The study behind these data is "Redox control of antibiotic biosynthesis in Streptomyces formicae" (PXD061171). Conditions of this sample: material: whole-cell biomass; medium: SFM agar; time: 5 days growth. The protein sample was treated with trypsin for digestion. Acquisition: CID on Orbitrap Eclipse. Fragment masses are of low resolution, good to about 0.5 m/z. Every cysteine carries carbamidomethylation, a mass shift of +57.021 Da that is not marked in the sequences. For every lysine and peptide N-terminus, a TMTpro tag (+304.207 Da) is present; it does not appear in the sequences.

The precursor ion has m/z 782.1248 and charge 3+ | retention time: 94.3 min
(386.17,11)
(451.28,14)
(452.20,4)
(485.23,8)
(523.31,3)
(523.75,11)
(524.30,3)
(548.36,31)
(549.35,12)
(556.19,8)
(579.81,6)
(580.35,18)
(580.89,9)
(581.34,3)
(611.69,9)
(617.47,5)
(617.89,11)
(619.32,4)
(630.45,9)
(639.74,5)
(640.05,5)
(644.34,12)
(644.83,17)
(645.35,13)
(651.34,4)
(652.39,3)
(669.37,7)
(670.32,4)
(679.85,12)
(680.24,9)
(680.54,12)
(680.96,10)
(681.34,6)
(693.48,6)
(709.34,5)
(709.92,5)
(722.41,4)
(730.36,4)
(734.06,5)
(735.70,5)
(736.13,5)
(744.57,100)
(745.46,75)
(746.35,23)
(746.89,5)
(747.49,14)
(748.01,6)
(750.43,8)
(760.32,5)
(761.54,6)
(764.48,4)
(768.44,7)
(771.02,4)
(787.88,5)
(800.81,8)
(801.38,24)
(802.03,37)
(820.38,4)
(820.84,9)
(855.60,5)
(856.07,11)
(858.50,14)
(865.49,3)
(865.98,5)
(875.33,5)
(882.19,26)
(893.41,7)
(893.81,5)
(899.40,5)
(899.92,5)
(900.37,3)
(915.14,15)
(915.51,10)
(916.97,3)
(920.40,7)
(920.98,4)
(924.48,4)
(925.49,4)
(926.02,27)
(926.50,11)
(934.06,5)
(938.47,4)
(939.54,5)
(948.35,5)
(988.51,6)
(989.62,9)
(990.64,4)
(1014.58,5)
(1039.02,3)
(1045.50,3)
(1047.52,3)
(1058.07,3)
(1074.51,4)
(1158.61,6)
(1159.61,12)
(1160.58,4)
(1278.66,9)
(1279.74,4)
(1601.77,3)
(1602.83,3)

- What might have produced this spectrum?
  LDQVDLGLEAEIPVPK (confidence 0.99)

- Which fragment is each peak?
  451.28 is y1, 548.36 is y2, 760.32 is b4, 875.33 is b5, 988.51 is b6, 1045.50 is b7, 1158.61 is b8, 644.83 is b9^2, 679.85 is b10^2, 801.38 is b12^2, 630.45 is y3-NH3, 858.50 is b5-NH3, 744.57 is y4 or b11^2, 452.20 is y1 13C, 549.35 is y2 13C